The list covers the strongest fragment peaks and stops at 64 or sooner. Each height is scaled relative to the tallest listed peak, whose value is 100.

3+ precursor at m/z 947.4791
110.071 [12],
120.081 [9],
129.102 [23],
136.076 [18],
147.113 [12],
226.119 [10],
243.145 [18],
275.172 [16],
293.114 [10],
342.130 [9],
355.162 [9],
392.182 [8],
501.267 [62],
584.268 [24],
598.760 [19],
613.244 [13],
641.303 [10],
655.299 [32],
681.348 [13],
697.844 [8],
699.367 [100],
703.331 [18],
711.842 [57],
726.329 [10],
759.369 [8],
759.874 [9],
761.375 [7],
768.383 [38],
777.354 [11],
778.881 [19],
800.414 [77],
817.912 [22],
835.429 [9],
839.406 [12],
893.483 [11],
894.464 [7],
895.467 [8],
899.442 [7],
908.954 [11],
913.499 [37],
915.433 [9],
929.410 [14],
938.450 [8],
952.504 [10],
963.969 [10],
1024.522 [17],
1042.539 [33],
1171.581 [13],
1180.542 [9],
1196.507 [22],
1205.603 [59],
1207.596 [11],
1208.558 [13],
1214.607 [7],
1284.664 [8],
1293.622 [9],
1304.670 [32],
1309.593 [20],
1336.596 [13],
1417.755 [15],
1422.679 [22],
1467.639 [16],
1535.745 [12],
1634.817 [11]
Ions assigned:
699.367 y6
800.414 y7
501.267 y4
1205.603 y10
711.842 b13++
768.383 b14++
913.499 y8
1042.539 y9
655.299 b12++
1304.670 y11
584.268 b5
129.102 y1-H2O
1196.507 b11
817.912 b15++
1422.679 b13
1309.593 b12
598.760 b11++
243.145 b2
703.331 b13-NH3++
136.076 imm. Y
1024.522 y9-H2O
275.172 y2
1417.755 y12
613.244 int. PPSDTD
681.348 y6-H2O
147.113 y1
1535.745 b14
1634.817 b15
963.969 b17++
226.119 b2-NH3
293.114 int. YE
342.130 int. PED
759.874 b14-NH3++
355.162 int. PEQ
759.369 b14-H2O++
392.182 int. VYE
899.442 b16++
Best match: NKPEDPPSDTDILIVYELTPTPEQK with an M+1 precursor (fairly high, 90%)
Modifications: none
Calculated mass: 2838.4175 Da
Share of listed intensity explained: 76%
Cleavages seen: 14 of 24
Observed mass: 2839.415 Da (M+1 peak)

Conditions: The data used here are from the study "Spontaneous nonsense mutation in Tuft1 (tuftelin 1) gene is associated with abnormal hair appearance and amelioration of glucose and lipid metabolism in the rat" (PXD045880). The specimen is from Rattus norvegicus. Sample details: strain: BXH6 recombinant inbred; material: liver; genotype: wild type. The digest was prepared with trypsin. Instrument = Orbitrap Exploris 480; fragmentation = HCD.